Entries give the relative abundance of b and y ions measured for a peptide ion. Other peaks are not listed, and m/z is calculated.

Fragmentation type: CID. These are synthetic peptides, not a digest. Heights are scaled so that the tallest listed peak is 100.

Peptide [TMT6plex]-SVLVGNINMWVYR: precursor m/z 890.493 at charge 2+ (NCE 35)
BEGIN PEAKS
317.202 8 b(1)
338.182 1 y(2)
416.271 16 b(2)
529.355 30 b(3)
623.330 4 y(4)
628.423 20 b(4)
685.445 67 b(5)
732.395 100 y(12) 2+
754.370 8 y(5)
799.488 9 b(6)
868.413 20 y(6)
912.572 6 b(7)
981.497 4 y(7)
1026.615 5 b(8)
1095.540 9 y(8)
1152.562 44 y(9)
1157.655 9 b(9)
1251.630 21 y(10)
1343.734 2 b(10)
1364.714 18 y(11)
1442.803 5 b(11)
1463.783 14 y(12)
1605.866 4 b(12)
END PEAKS

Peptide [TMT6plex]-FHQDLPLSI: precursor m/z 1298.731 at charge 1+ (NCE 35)
BEGIN PEAKS
377.239 1 b(1)
514.298 7 b(2)
642.356 9 b(3)
757.383 100 b(4)
870.467 85 b(5)
922.499 10 y(8)
967.520 6 b(6)
1080.604 19 b(7)
1167.636 12 b(8)
END PEAKS

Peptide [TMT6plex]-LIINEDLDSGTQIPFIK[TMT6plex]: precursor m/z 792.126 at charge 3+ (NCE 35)
BEGIN PEAKS
245.184 1 y(2) 2+
343.254 1 b(1)
367.244 11 y(4) 2+
376.276 17 y(1)
423.786 2 y(5) 2+
456.338 1 b(2)
487.815 2 y(6) 2+
489.360 8 y(2)
538.339 2 y(7) 2+
569.422 6 b(3)
610.366 1 y(9) 2+
636.428 1 y(3)
667.880 2 y(10) 2+
683.465 6 b(4)
724.422 3 y(11) 2+
733.481 100 y(4)
812.508 35 b(5)
846.565 8 y(5)
927.535 2 b(6)
960.020 1 y(15) 2+
974.624 4 y(6)
1040.619 4 b(7)
1155.646 5 b(8)
1242.678 2 b(9)
1299.699 2 b(10)
1400.747 1 b(11)
1528.806 2 b(12)
1641.890 8 b(13)
END PEAKS

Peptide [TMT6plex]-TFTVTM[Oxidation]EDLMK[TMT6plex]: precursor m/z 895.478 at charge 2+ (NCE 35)
BEGIN PEAKS
331.218 6 b(1)
376.276 18 y(1)
478.286 6 b(2)
579.334 12 b(3)
678.402 12 b(4)
735.427 6 y(4)
779.450 12 b(5)
864.470 100 y(5)
1011.505 6 y(6)
1112.553 12 y(7)
1414.680 6 b(10)
1459.737 6 y(10)
END PEAKS

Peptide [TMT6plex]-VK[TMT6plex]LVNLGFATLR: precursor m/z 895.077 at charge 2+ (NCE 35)
BEGIN PEAKS
288.203 4 y(2)
329.239 14 b(1)
389.251 4 y(3)
460.288 8 y(4)
552.332 6 y(10) 2+
563.392 23 b(6) 2+
591.902 73 b(7) 2+
607.356 8 y(5)
664.378 44 y(6)
665.437 93 b(8) 2+
686.497 76 b(2)
700.955 99 b(9) 2+
730.961 89 y(11) 2+
751.479 100 b(10) 2+
777.462 37 y(7)
799.581 94 b(3)
808.021 39 b(11) 2+
891.505 3 y(8)
898.649 28 b(4)
990.573 61 y(9)
1012.692 49 b(5)
1103.657 69 y(10)
1125.776 44 b(6)
1182.797 21 b(7)
1329.866 30 b(8)
1400.903 35 b(9)
1460.915 75 y(11)
1501.951 25 b(10)
1615.035 51 b(11)
END PEAKS

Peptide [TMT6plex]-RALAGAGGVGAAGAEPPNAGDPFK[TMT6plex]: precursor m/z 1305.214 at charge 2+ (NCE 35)
BEGIN PEAKS
376.276 3 y(1)
523.344 1 y(2)
619.862 5 b(13) 2+
620.397 64 y(3)
769.488 1 b(6)
792.445 2 y(5)
863.482 2 y(6)
883.531 1 b(8)
977.525 3 y(7)
982.600 3 b(9)
995.519 19 b(21) 2+
1039.621 1 b(10)
1074.578 2 y(8)
1110.658 3 b(11)
1117.579 3 b(23) 2+
1171.631 46 y(9)
1181.695 5 b(12)
1238.717 2 b(13)
1309.754 1 b(14)
1371.711 1 y(11)
1428.732 4 y(12)
1438.796 66 b(15)
1535.849 1 b(16)
1627.828 3 y(15)
1746.945 2 b(18)
1817.982 5 b(19)
1840.939 2 y(18)
1968.998 1 y(20)
1990.030 100 b(21)
END PEAKS

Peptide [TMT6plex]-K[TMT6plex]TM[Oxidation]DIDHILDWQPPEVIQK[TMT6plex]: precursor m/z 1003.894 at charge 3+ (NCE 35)
BEGIN PEAKS
344.742 1 b(2) 2+
376.276 4 y(1)
475.773 1 b(4) 2+
504.334 2 y(2)
520.321 12 y(7) 2+
587.428 1 b(1)
589.828 6 b(6) 2+
617.418 3 y(3)
658.358 8 b(7) 2+
677.390 1 y(9) 2+
714.900 10 b(8) 2+
716.487 2 y(4)
771.442 8 b(9) 2+
828.955 31 b(10) 2+
835.511 2 b(3)
845.529 3 y(5)
916.517 6 y(13) 2+
921.995 17 b(11) 2+
942.582 10 y(6)
950.538 8 b(4)
974.031 6 y(14) 2+
986.024 100 b(12) 2+
1030.573 3 y(15) 2+
1034.551 4 b(13) 2+
1039.635 87 y(7)
1063.622 1 b(5)
1088.086 1 y(16) 2+
1147.598 1 b(15) 2+
1161.604 1 y(17) 2+
1167.693 5 y(8)
1178.649 9 b(6)
1197.132 2 b(16) 2+
1212.128 1 y(18) 2+
1253.674 3 b(17) 2+
1315.708 2 b(7)
1317.704 4 b(18) 2+
1353.773 14 y(9)
1428.792 3 b(8)
1468.800 3 y(10)
1581.884 2 y(11)
1832.027 2 y(13)
1971.041 3 b(12)
END PEAKS

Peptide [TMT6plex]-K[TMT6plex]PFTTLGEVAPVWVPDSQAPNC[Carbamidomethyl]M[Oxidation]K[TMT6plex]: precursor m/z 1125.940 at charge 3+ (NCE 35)
BEGIN PEAKS
342.744 1 b(2) 2+
376.276 3 y(1)
447.722 2 y(5) 2+
483.241 2 y(6) 2+
573.868 2 b(6) 2+
587.428 4 b(1)
602.379 4 b(7) 2+
666.900 17 b(8) 2+
696.826 24 y(10) 2+
716.434 19 b(9) 2+
746.360 9 y(11) 2+
751.953 65 b(10) 2+
797.385 1 y(4)
800.479 5 b(11) 2+
831.549 2 b(3)
839.400 7 y(12) 2+
850.013 40 b(12) 2+
894.438 25 y(5)
932.597 2 b(4)
937.461 15 y(14) 2+
943.053 52 b(13) 2+
965.475 11 y(6)
972.979 11 y(15) 2+
992.587 71 b(14) 2+
1022.513 3 y(16) 2+
1041.114 2 b(15) 2+
1093.533 14 y(7)
1098.627 11 b(16) 2+
1146.729 2 b(6)
1180.565 6 y(8)
1206.172 12 b(18) 2+
1241.691 19 b(19) 2+
1295.592 3 y(9)
1332.793 4 b(8)
1346.669 1 y(22) 2+
1392.645 100 y(10)
1395.196 4 y(23) 2+
1427.254 2 b(22) 2+
1431.861 8 b(9)
1491.713 16 y(11)
1502.898 30 b(10)
1677.793 7 y(12)
1699.019 5 b(12)
1776.861 1 y(13)
1873.914 10 y(14)
1885.099 3 b(13)
1984.167 8 b(14)
END PEAKS